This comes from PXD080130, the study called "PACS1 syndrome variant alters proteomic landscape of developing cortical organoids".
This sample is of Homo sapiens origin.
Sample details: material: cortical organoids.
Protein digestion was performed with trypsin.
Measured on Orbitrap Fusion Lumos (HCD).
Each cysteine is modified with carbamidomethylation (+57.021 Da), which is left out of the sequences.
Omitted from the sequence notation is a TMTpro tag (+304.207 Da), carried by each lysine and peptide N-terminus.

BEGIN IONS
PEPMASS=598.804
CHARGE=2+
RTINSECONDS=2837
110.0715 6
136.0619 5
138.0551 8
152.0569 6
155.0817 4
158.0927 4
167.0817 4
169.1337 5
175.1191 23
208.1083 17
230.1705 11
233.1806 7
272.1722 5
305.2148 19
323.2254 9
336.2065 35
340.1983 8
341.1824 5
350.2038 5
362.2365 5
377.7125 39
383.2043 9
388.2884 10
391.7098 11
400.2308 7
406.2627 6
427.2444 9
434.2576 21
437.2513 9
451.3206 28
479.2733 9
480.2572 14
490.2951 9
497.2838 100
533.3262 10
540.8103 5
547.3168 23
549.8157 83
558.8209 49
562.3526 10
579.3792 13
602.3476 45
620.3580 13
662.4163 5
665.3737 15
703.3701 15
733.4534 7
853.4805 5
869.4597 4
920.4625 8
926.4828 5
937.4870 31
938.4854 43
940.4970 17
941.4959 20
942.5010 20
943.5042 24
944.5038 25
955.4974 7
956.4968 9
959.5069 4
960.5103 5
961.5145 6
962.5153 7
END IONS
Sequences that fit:
  EVS(ph)PPGAR: 99%
Calculated monoisotopic mass: 1195.5923 Da | Intensity explained: 36% | Backbone bonds with an ion: 5 of 7 | Source protein: Biorientation of chromosomes in cell division protein 1-like 1 (BOD1L1, Q8NFC6)
Fragment ions: {"y1-NH3": 158.09, "y1": 175.12, "cleaved tag": 305.21, "y4-NH3": 383.20, "y4": 400.23, "a1": 406.26, "b1": 434.26, "y5-NH3": 480.26, "y5": 497.28, "b2": 533.33, "p-H3PO4^2": 549.82, "b3-H3PO4": 602.35, "y7-H3PO4": 665.37, "b6-H3PO4": 853.48}